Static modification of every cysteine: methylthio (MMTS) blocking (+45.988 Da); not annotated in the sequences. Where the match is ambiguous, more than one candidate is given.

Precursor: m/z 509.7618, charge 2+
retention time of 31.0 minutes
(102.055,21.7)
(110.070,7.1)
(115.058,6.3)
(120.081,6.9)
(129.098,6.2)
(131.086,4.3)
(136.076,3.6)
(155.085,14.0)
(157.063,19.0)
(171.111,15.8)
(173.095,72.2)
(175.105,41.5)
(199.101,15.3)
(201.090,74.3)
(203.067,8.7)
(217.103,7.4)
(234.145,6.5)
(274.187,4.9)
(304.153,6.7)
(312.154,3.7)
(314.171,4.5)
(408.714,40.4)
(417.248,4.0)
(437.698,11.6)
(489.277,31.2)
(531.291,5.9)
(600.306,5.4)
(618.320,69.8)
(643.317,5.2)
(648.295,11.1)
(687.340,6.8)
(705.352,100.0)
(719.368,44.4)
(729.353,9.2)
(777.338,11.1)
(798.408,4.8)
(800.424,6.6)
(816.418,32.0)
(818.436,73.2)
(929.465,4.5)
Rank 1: AELSESQVR, probability 99%
Formula: C41H71N13O17 | Explained intensity: 40% | Order not fixed by the main ion series: A1-E2, S6-Q7, V8-R9
Fragment ions: 102.055: imm E; 274.187: y_2; 314.171: b_3; 489.277: y_4; 600.306: y_5-H2O; 618.320: y_5; 687.340: y_6-H2O; 705.352: y_6; 800.424: y_7-H2O; 818.436: y_7; 929.465: y_8-H2O
Likely co-fragmented peptide: SDPTSNLER, 2+, precursor 509.74. Ions: 203.067: b_2; 417.248: y_3; 531.291: y_4; 719.368: y_6; 816.418: y_7

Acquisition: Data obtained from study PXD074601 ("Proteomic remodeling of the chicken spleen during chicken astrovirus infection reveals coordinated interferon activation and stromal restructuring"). Sample organism: Gallus gallus. Digestion of the proteins employed trypsin. These spectra were measured on Q Exactive.